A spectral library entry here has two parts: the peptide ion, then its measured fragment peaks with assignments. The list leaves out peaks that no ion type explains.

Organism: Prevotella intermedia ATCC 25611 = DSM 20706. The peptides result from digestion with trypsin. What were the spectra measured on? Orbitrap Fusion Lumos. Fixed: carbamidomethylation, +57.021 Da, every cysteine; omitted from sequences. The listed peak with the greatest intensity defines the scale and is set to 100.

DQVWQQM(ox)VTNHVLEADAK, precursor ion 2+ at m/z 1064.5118
129.102, 14 <y1-H2O>
130.086, 5 <y1-NH3>
147.113, 15 <y1>
159.092, 10 <immonium W>
200.140, 5 <y2-H2O>
218.150, 34 <y2>
227.066, 7 <b2-NH3>
244.093, 100 <b2>
257.125, 4 <QQ internal>
286.155, 7 <VW internal>
315.145, 12 <WQ internal>
333.177, 13 <y3>
343.161, 48 <b3>
404.214, 16 <y4>
414.213, 4 <QVW internal>
443.204, 6 <WQQ internal>
452.224, 4 <VTNH internal>
529.240, 14 <b4>
533.256, 14 <y5>
646.340, 24 <y6>
657.298, 5 <b5>
745.407, 10 <y7>
785.359, 6 <b6>
791.880, 5 <y14-NH3++>
861.432, 6 <y15-CH4SO++>
882.464, 14 <y8>
893.430, 5 <y15++>
996.507, 10 <y9>
1055.991, 4 <prec-NH3++>
1097.554, 23 <y10>
1196.619, 15 <y11>
1279.657, 15 <y12-CH4SO>
1343.654, 8 <y12>
1407.712, 10 <y13-CH4SO>
1454.690, 7 <y13-NH3>
1471.712, 6 <y13>
1582.743, 6 <y14-NH3>
1599.768, 5 <y14>
1721.848, 7 <y15-CH4SO>
P(correct): 99%